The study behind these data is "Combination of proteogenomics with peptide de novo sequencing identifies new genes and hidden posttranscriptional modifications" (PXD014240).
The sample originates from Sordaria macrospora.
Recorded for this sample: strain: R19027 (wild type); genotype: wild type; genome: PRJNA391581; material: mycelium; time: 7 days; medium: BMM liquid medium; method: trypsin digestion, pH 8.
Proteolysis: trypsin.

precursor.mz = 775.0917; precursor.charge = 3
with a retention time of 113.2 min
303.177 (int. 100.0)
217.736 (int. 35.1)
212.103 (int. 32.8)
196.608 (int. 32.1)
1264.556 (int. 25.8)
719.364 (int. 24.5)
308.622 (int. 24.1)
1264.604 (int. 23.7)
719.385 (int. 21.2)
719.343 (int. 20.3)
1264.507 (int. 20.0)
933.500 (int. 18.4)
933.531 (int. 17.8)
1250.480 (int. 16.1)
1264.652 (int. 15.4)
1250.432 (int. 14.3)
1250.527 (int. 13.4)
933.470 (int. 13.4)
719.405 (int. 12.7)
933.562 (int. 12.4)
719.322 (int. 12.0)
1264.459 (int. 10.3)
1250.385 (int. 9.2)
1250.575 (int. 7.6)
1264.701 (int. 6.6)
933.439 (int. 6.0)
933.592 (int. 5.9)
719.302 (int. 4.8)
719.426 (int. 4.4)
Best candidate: PNLTPQQLASLLNTLTSIDQR
Posterior probability: 0.60
Measured neutral mass: 2322.253 Da
Fragment annotation: 212.10 is b2 | 303.18 is y2 | 719.36 is y6 | 933.50 is y8